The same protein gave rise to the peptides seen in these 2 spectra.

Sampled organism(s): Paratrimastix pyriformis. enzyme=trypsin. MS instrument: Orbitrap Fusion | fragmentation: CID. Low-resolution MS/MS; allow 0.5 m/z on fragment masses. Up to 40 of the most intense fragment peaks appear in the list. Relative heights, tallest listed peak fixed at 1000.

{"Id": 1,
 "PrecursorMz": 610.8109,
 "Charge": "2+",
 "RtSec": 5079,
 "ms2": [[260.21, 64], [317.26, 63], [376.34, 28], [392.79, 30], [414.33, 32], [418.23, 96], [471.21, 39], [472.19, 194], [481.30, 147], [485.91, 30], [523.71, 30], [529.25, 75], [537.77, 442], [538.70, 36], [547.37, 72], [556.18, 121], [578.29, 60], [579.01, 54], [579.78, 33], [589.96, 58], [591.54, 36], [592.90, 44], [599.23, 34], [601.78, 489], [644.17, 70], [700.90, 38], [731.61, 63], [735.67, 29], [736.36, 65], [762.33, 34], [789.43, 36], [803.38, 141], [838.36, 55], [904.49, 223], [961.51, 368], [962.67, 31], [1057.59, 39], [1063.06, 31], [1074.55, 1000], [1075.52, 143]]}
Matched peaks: y2+ +LQ at 260.21, y3+ +G at 317.26, y4+ +T at 418.23, y5+ +C(cam) at 578.29, b2+ +(tmt)-LA at 414.33, b3+ +D at 529.25, b5+ +NC(cam) at 803.38, b6+ +T at 904.49, b7+ +G at 961.51, b8+ +L at 1074.55, y7-H2O+ at 789.43, b8-NH3+ at 1057.59, prec-H2O++ at 601.78, b7+ isotope at 962.67, b8+ isotope at 1075.52
Top candidate: (tmt)-LADNC(cam)TGLQ
Est. probability: 0.99
Other candidates: none in contention

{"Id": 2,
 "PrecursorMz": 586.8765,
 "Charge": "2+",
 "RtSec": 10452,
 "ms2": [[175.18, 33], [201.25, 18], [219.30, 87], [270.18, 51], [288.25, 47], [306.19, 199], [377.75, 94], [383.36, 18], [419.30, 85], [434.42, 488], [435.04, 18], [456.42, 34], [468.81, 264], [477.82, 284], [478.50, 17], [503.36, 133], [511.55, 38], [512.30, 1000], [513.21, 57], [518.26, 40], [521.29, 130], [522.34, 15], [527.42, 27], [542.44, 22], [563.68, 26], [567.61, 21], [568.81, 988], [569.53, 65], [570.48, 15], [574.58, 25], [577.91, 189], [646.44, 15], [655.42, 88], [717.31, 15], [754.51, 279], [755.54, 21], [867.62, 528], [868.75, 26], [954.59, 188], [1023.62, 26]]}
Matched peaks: y2+ +SL at 219.30, y3+ +S at 306.19, y4+ +I at 419.30, y5+ +V at 518.26, y6+ +Q at 646.44, b2+ +(tmt)-LI at 456.42, b3+ +A at 527.42, b4+ +Q at 655.42, b5+ +V at 754.51, b6+ +I at 867.62, b7+ +S at 954.59, y3-H2O+ at 288.25, b8-H2O+ at 1023.62, prec-H2O++ at 577.91, b5+ isotope at 755.54, b6+ isotope at 868.75
Top candidate: (tmt)-LIAQVISSL
Est. probability: 0.99
Other candidates: none in contention

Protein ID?
Tubulin alpha chain (PAPYR_3322, A0ABQ8UMB2).

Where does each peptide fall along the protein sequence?
LADNCTGLQ (125-133), LIAQVISSL (230-238).

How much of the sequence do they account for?
Coverage: 18 of 458 residues, 4%.